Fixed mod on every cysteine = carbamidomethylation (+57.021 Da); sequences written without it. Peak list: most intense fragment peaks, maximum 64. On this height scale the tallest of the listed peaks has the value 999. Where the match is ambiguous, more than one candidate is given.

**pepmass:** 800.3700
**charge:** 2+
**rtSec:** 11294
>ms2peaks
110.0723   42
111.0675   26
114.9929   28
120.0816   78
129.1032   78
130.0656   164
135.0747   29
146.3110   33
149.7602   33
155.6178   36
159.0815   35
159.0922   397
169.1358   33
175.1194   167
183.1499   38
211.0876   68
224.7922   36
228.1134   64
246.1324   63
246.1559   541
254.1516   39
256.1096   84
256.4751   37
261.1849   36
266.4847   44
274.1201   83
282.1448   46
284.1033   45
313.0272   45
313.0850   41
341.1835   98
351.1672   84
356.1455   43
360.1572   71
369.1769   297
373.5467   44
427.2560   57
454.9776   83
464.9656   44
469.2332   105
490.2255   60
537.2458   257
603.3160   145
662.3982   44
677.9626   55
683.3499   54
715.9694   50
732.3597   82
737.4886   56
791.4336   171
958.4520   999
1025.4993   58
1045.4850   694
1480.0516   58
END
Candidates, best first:
1. (-17.03)-QGISWSPEEIEDAR, 0.99
Formula: C69H102N18O26; Monoisotopic mass: 1598.7213 Da; Bonds covered: 9 of 13; Organism: Homo sapiens; Neutral mass: 1598.725 Da; Order not fixed by the main ion series: Q1-I3, P7-E8, E11-D12
Marked peaks: 175.1194 is y1, 246.1559 is y2, 490.2255 is y4, 603.3160 is y5, 732.3597 is y6, 958.4520 is y8, 1045.4850 is y9, 282.1448 is b3, 369.1769 is b4, 351.1672 is b4-H2O, 537.2458 is b5-H2O, 254.1516 is a3, 341.1835 is a4, 256.1096 is int. SW-H2O, 274.1201 is int. SW, 356.1455 is int. PEE, 469.2332 is int. PEEI, 159.0922 is imm(W)

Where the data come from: Origin (species): Homo sapiens. Sample conditions: strain: HEK293T; material: cells; method: Q Exactive, data-dependent MS/MS. Digest: trypsin. The spectra were recorded with HCD fragmentation.